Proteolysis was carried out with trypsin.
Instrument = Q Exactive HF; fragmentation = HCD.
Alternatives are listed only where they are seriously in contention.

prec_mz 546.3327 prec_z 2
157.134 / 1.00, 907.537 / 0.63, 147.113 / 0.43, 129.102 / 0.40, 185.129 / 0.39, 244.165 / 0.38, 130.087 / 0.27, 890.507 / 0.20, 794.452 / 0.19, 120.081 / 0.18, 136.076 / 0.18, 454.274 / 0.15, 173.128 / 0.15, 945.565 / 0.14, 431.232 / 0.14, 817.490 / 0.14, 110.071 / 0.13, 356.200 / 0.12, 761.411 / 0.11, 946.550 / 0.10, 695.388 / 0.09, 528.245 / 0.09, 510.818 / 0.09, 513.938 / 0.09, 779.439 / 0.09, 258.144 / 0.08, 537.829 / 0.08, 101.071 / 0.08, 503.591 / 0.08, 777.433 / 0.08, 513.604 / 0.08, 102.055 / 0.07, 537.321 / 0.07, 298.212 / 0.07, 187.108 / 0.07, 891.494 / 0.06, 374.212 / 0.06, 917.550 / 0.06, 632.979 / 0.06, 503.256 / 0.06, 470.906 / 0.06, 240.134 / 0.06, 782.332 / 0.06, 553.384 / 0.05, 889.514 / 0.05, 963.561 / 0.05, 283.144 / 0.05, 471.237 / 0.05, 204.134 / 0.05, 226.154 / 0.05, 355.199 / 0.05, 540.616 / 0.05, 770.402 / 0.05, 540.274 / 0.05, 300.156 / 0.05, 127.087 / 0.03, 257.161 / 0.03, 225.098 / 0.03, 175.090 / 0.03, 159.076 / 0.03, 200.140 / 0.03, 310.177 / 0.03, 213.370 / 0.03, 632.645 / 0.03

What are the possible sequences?
AILVRYTQK
Confidence: very strong
Also possible: none

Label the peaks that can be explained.
immonium Q at 101.071 | y1-H2O at 129.102 | y1-NH3 at 130.087 | immonium Y at 136.076 | y1 at 147.113 | a2 at 157.134 | b2 at 185.129 | y2-H2O at 257.161 | y2-NH3 at 258.144 | b3 at 298.212 | y7^2 at 454.274 | y8^2 at 510.818 | p-H2O^2 at 537.321 | p-NH3^2 at 537.829 | b5 at 553.384 | y5 at 695.388 | y6-NH3 at 777.433 | y6 at 794.452 | b7 at 817.490 | y7-H2O at 889.514 | y7-NH3 at 890.507 | y7 at 907.537 | b8 at 945.565